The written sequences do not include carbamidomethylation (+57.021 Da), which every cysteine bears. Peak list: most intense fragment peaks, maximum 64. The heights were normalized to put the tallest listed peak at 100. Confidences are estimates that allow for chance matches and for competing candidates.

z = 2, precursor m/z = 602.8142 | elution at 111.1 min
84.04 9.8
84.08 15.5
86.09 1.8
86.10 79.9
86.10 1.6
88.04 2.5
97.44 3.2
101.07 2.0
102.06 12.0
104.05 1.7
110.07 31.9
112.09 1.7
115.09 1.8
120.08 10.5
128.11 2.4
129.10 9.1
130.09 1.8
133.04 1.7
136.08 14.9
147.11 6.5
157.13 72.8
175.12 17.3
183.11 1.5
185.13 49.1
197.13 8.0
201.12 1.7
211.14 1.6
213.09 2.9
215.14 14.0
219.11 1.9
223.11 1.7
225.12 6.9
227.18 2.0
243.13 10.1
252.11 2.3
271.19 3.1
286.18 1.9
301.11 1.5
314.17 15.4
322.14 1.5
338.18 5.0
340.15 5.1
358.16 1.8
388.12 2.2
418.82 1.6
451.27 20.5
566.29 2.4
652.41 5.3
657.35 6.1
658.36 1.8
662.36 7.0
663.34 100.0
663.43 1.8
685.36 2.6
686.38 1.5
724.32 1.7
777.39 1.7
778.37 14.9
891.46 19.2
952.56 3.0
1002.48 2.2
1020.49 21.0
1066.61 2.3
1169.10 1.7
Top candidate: ALELDPN(+0.98)LYR
Estimated confidence: near certain, 99%
Modifications: deamidation on N7
Formula: C54H85N13O18
Monoisotopic mass: 1203.6136 Da
Matched intensity: 76%
Bond coverage: 8 of 9
Residues the ladder does not order: A1-L2
Explained peaks:
imm E-18 84.04
imm L/I 86.10
imm D 88.04
imm E 102.06
imm R-17 112.09
imm Y 136.08
a2 157.13
y1 175.12
b2 185.13
int DP 213.09
int LE-28 215.14
int LE-18 225.12
int LE 243.13
a3 286.18
b3 314.17
y2 338.18
int ELD-18 340.15
int ELD 358.16
y3 451.27
y4 566.29
y5 663.34
y6 778.37
y7 891.46
y8-18 1002.48
y8 1020.49

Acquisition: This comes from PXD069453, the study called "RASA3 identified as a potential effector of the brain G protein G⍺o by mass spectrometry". Sample organism: Mus musculus. The sample: material: whole brain lysate immunoprecipitate; treatment: anti-Gαo IP, GTPγS; dose: 100 µM nucleotide; extract: gel plug in-gel tryptic digest. Proteolysis: trypsin. Acquisition: HCD on Q Exactive Plus.